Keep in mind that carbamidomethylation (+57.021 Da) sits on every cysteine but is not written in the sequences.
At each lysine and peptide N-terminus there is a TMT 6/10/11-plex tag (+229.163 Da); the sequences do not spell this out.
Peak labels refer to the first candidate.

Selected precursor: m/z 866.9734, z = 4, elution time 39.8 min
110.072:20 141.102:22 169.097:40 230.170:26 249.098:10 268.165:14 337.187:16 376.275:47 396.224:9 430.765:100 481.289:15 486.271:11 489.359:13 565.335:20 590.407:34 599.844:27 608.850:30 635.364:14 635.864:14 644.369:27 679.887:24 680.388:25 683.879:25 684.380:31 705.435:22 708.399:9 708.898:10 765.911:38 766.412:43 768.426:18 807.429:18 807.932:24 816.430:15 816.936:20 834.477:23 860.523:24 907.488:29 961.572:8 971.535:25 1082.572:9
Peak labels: 376.275 y1; 489.359 y2; 590.407 y3; 705.435 y4; 834.477 y5; 971.535 y6; 486.271 y6²⁺; 683.879 y10²⁺; 860.523 b4; 430.765 b4²⁺; 961.572 b5; 481.289 b5²⁺; 565.335 b7²⁺; 608.850 b8²⁺; 644.369 b9²⁺; 679.887 b10²⁺; 708.399 b11²⁺; 765.911 b12²⁺; 816.430 b13²⁺; 1082.572 y7-NH3; 807.429 b13-H2O²⁺; 907.488 b15-H2O²⁺; 141.102 internal PA-CO; 169.097 internal PA; 268.165 internal VPA; 337.187 internal PAPA; 396.224 internal PAVQ; 110.072 imm. H; 230.170 whole tag; 680.388 b10²⁺ M+1; 684.380 y10²⁺ M+1; 708.898 b11²⁺ M+1; 766.412 b12²⁺ M+1; 807.932 b13-H2O²⁺ M+1; 816.936 b13²⁺ M+1
Candidates, best first: {"TKGDTPASAAGDTLSVPAPAVQHEDTIK": "firm, 99%"}
PTMs: only the fixed ones
Calculated mass: 3463.8767 Da
Error: -3.5 ppm
Share of listed intensity explained: 91%
Neutral mass: 3463.864 Da
Residues the ladder does not order: T1-D4, P6-A7, L14-A18, P19-Q22

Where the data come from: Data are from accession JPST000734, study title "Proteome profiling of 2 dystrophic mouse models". The sample analysed here came from Mus musculus. Sample details: strain: C57BL/6 background; material: tibialis anterior muscle; health: mixed: healthy and Duchenne muscular dystrophy models; multiplexed genotypes: wild type, mdx, mdx52 (3 mice each); fraction: IEF fraction 57. The digest was prepared with trypsin. Spectra were recorded on Q Exactive using HCD fragmentation.